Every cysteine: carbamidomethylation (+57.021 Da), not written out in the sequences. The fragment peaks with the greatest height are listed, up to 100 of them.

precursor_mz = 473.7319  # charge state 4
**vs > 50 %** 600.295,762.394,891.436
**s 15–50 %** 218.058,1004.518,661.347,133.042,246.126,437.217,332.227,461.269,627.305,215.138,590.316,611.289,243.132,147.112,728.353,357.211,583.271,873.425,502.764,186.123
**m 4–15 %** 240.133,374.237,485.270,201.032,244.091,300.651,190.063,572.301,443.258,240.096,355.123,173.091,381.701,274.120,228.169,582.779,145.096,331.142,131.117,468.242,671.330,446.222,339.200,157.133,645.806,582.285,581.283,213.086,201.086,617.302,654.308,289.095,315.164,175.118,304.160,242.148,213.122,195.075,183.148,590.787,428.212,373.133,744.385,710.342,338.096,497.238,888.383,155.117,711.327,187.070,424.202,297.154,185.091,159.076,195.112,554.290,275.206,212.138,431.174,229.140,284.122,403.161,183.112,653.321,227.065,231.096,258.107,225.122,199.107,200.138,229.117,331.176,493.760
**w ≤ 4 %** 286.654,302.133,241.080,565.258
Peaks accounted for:
147.112	y1 +K
275.206	y2 +K
332.227	y3 +G
461.269	y4 +E
590.316	y5 +E
661.347	y6 +A
331.176	y6++
762.394	y7 +T
381.701	y7++
891.436	y8 +E
446.222	y8++
1004.518	y9 +L
502.764	y9++
582.779	y10++ +C
611.289	y11++ +G
228.169	b2 +KV
357.211	b3 +E
485.270	b4 +Q
600.295	b5 +D
300.651	b5++
671.330	b6 +A
728.353	b7 +G
888.383	b8 +C
443.258	y4-H2O
572.301	y5-H2O
286.654	y5-H2O++
744.385	y7-H2O
873.425	y8-H2O
437.217	y8-H2O++
493.760	y9-H2O++
339.200	b3-H2O
468.242	b4-NH3
582.285	b5-H2O
583.271	b5-NH3
653.321	b6-H2O
654.308	b6-NH3
710.342	b7-H2O
711.327	b7-NH3
145.096	TA-CO internal
159.076	DA-CO internal
173.091	TA internal
186.123	GK internal
187.070	DA internal
190.063	GC-CO internal
201.086	AE internal
213.086	ET-H2O internal
215.138	LE-CO internal
218.058	GC internal
225.122	LE-H2O internal
229.117	VE internal
231.096	ET internal
240.096	EQ-H2O internal
243.132	LE internal
244.091	QD internal
246.126	CL-CO internal
258.107	EQ internal
274.120	CL internal
284.122	ETA-H2O internal
289.095	AGC internal
297.154	EGK-H2O internal
302.133	ETA internal
315.164	EGK internal
331.142	GCL internal
355.123	EQD-H2O internal
373.133	EQD internal
403.161	CLE internal
431.174	ETAE internal
133.042	imm C(cam)
ID: KVEQDAGCLETAEEGKK [99%]
Formula: C77H130N22O31S; Mass error: -0.4 ppm; Share of listed intensity explained: 82%; Cleavages seen: 15 of 16; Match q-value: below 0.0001; Protein match: Myosin-9 (MYH9, A0A671YF00); Neutral mass: 1890.898 Da; Order taken from the database: K1-V2

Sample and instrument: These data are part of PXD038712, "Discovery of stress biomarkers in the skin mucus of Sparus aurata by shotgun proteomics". The sample material stems from Sparus aurata. Sample conditions: material: skin mucus; treatment: hypoxia. Enzyme: trypsin. Mass spectrometer used: Q Exactive.